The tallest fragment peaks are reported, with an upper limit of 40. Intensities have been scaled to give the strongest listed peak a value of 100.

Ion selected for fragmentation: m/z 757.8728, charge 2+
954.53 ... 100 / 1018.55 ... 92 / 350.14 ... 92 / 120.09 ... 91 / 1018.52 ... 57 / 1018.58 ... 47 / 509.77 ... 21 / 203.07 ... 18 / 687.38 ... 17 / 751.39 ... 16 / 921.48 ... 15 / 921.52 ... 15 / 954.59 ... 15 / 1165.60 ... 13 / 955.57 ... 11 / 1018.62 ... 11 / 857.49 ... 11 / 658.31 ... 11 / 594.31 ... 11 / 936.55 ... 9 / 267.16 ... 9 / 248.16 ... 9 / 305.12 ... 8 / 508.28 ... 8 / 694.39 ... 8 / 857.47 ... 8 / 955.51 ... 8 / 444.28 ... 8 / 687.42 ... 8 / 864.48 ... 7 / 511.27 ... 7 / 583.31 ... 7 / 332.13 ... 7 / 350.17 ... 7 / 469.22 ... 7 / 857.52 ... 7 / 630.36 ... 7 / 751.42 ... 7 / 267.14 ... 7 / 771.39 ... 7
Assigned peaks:
203.07 b2
248.16 y2
332.13 b3-H2O
350.14 b3
444.28 y4-CH4SO
508.28 y4
509.77 y9^2
511.27 internal-PGLGW
583.31 y10^2
630.36 y5-CH4SO
658.31 internal-PGLGWM(+15.99)
751.39 y6
857.49 y8-CH4SO
864.48 y7
921.48 y8
954.53 y9-CH4SO
1018.55 y9
1165.60 y10
Ranking:
- SDFFPGLGWM(+15.99)LTK (confidence 0.99)
Elemental formula: C72H103N15O19S
Bond coverage: 8 of 12
Residues whose order the peaks leave open: S1-D2, G8-W9, M10-L11, T12-K13

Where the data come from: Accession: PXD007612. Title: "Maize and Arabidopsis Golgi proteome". Species in the dataset: Arabidopsis thaliana and Zea mays. Peptides were produced with trypsin as the protease. Instrument for these spectra: TripleTOF 5600.